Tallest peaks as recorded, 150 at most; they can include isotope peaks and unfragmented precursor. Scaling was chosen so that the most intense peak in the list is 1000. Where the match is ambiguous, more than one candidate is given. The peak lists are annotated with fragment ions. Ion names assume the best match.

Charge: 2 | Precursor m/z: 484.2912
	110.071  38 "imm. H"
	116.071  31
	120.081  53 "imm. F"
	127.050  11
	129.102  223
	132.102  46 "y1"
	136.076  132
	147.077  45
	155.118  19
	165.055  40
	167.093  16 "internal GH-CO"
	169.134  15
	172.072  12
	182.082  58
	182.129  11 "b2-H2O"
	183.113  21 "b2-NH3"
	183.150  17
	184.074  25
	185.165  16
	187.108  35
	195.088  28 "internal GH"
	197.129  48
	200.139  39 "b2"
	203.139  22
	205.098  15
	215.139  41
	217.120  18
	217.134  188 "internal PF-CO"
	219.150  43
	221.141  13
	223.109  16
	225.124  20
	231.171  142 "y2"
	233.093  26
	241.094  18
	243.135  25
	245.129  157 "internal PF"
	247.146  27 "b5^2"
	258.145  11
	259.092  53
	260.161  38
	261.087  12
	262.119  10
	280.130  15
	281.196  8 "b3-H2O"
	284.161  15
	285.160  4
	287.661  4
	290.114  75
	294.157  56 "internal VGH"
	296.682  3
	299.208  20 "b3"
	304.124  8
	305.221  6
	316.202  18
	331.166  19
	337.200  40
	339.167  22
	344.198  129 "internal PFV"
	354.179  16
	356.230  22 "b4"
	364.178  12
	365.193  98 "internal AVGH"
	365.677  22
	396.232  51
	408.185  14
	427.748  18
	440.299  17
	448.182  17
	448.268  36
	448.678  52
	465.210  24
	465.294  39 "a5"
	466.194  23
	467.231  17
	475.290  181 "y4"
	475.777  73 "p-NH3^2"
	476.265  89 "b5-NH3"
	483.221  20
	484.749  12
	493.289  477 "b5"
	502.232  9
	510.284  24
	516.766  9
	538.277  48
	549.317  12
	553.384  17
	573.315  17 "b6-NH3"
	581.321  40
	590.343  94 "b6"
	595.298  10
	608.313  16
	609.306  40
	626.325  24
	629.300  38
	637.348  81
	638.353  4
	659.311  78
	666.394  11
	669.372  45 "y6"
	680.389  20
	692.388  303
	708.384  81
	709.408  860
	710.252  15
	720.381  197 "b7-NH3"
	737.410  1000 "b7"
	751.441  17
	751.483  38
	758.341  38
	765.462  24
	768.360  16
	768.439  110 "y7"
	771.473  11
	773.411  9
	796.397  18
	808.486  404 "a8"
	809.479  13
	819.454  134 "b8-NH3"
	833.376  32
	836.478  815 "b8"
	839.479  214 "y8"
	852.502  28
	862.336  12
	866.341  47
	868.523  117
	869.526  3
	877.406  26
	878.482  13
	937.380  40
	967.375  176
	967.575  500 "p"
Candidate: KAVGHPFVI (very high, 99%)
Monoisotopic mass: 966.5651 Da; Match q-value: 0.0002; Protein: Exportin-1 (XPO1, O14980); Taxon: Homo sapiens; Precursor neutral mass: 966.568 Da; Stretches of unproven order: none

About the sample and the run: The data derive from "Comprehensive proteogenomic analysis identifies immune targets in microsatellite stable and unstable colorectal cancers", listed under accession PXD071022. The analysed material came from Homo sapiens. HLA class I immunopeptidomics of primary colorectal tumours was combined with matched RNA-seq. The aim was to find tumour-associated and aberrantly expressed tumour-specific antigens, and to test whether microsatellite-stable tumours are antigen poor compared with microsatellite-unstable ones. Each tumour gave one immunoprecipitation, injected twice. The sample: material: primary tumor tissue (colon); clinical group: colorectal adenocarcinoma; extract: HLA class I peptides (W6/32 immunoprecipitation). Note that the peptides were measured with no protease digestion. The spectra were recorded on Orbitrap Ascend.